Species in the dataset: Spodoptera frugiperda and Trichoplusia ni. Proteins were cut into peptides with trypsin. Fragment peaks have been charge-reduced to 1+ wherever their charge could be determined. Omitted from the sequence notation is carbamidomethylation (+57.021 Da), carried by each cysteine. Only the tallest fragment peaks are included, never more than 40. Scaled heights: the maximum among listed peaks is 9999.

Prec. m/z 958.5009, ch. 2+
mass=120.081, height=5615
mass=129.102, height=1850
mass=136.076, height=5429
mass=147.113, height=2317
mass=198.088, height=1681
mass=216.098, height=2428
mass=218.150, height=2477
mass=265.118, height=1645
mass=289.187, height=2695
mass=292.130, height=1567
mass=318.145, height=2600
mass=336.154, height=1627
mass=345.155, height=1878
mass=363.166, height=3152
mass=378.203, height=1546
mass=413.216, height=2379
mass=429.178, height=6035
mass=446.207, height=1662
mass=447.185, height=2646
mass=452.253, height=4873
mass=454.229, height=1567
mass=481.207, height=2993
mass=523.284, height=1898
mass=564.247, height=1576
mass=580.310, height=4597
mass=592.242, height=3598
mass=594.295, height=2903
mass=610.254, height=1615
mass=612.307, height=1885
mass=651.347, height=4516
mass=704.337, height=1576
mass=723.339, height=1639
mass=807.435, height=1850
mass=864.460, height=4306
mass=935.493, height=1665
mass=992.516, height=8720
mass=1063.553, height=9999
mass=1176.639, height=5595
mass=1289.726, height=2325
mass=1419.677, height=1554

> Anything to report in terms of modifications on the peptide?
The answer is no.

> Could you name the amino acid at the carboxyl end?
K, that is, lysine.

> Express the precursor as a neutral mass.
M = (m/z − 1.00728) × 2 = 1914.987 Da.

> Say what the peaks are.
y1	147.113
y2	218.150
y3	289.187
y4	452.253
y5	523.284
y6	580.310
y7	651.347
y9	807.435
y10	864.460
y11	935.493
y12	992.516
y13	1063.553
y14	1176.639
y15	1289.726
b2	216.098
b3	363.166
y1-H2O	129.102
b2-H2O	198.088
b3-H2O	345.155
b4-H2O	446.207
b4-NH3	447.185
b5-NH3	610.254
b6-NH3	723.339
int(TY)	265.118
int(GAY)	292.130
int(SFT-H2O)	318.145
int(SFT)	336.154
int(TYL)	378.203
F immonium	120.081
Y immonium	136.076

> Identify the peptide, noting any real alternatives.
QSFTYLIAGAGGVAGAYAAK, probability 0.99

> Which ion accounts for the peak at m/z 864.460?
The peak at m/z 864.460 comes from y10, that is, the last 10 residues (GGVAGAYAAK), charge 1+.